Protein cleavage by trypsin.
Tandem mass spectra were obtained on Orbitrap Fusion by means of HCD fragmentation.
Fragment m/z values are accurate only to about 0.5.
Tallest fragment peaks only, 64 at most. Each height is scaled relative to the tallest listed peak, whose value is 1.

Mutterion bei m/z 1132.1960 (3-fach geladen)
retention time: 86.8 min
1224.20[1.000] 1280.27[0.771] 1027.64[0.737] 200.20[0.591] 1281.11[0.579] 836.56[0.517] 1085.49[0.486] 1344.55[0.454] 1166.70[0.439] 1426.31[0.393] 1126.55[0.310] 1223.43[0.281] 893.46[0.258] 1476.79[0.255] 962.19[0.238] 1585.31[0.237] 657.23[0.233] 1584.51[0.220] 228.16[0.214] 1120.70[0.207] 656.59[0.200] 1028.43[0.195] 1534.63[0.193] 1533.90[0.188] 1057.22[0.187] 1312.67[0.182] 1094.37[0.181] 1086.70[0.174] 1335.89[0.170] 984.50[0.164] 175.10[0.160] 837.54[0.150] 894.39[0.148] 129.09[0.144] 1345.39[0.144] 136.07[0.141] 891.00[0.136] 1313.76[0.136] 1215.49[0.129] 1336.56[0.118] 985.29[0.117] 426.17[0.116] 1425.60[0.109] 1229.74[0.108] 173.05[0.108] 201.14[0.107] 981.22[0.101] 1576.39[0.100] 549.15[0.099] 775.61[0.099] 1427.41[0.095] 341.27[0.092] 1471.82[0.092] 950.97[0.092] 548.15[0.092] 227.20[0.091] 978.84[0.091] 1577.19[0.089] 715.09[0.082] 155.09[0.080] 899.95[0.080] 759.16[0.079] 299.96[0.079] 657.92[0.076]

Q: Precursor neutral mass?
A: In daltons, 3393.566, from (m/z − 1.00728) × 3.

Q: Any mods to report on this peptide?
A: No.

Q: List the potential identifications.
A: NLTDTYQLNYDMHNPFDICAASYRPIYR
Est. probability: 99%

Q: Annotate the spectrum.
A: 175.10 -> y1, 548.15 -> y4, 1312.67 -> y11, 836.56 -> y14^2, 893.46 -> y15^2, 962.19 -> y16^2, 1027.64 -> y17^2, 1085.49 -> y18^2, 1166.70 -> y19^2, 1223.43 -> y20^2, 1280.27 -> y21^2, 1344.55 -> y22^2, 1425.60 -> y23^2, 950.97 -> y23^3, 1533.90 -> y25^2, 1584.51 -> y26^2, 1094.37 -> y27^3, 228.16 -> b2, 426.17 -> b4-18, 200.20 -> a2, 984.50 -> b16^2 or y24^3, 1126.55 -> p-18^3, 136.07 -> imm(Y), 1313.76 -> y11 13C

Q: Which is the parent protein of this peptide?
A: Coatomer subunit alpha (copa.L, A0A8J0TIC5), residues 1167 to 1194 (not unique: other genes encoding it, 3).

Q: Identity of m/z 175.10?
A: The signal at m/z 175.10 is annotated y1: the last residue (R), charge 1+.

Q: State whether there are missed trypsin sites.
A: Missed sites: 0.

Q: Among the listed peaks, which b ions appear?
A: b2.